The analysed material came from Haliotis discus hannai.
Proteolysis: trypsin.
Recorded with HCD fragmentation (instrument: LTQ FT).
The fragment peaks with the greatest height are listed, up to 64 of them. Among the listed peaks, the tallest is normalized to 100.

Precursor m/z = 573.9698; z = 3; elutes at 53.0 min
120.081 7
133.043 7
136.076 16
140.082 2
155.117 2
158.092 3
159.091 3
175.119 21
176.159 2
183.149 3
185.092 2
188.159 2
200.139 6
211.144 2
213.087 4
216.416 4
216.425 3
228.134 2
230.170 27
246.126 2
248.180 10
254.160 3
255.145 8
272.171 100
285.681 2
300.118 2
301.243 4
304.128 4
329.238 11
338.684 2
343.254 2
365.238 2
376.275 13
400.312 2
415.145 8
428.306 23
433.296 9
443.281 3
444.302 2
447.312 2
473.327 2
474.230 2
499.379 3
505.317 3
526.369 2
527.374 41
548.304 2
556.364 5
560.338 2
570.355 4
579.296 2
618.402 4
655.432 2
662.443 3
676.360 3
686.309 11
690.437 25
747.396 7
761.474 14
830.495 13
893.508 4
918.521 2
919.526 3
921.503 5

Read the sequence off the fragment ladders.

Precursor: m/z 573.9698; charge: 3+; neutral mass: 1718.888 Da.

Start at 19.018 (water plus a proton) and follow the y series from the C-terminus:
y1 175.119: +156.101 = R
y2 272.171: +97.052 = P
y4 474.230: +202.059 = a gap consistent with A + M, or D + S
y6 686.309: +212.079 = a gap consistent with D + P
The gap from the last y ion to the whole peptide (MH+) is 1033.59, which corresponds to residues not identified by this step

b series, reading in from the N-terminus, initial value a proton (1.007):
b1 329.238: +328.231 = V with the terminal +229.16
b2 428.306: +99.068 = V
b3 527.374: +99.068 = V
b4 690.437: +163.063 = Y
b5 761.474: +71.037 = A
b6 921.503: +160.029 = C(+57.02)

b 921.503 plus y 686.309 differs from the neutral mass plus two protons by 113.09 = L/I

The steps fix [TMT6plex]-VVVYAC[Carbamidomethyl]L[gap 212.079][gap 202.059]PR, where a mass stands for residues that they leave open. Read L as L or I.

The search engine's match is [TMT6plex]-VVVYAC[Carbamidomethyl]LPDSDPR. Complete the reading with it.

The gap of 212.079 is PD, calculated 212.080.
The gap of 202.059 is SD, calculated 202.059.
Calculated mass 1718.886 Da; observed 1718.888 Da.

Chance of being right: 0.99
Ions assigned:
mz,ion
175.119,y1 +R
272.171,y2 +P
474.230,y4 +SD
686.309,y6 +PD
329.238,b1 +[TMT6plex]-V
428.306,b2 +V
527.374,b3 +V
690.437,b4 +Y
761.474,b5 +A
921.503,b6 +C[Carbamidomethyl]
158.092,y1-NH3
254.160,y2-H2O
255.145,y2-NH3
301.243,a1
400.312,a2
499.379,a3
662.443,a4
893.508,a6
183.149,internal LP-CO
185.092,internal PD-CO
211.144,internal LP
213.087,internal PD
300.118,internal PDS
415.145,internal PDSD
133.043,Imm-C(cam)
136.076,Imm-Y
230.170,cleaved tag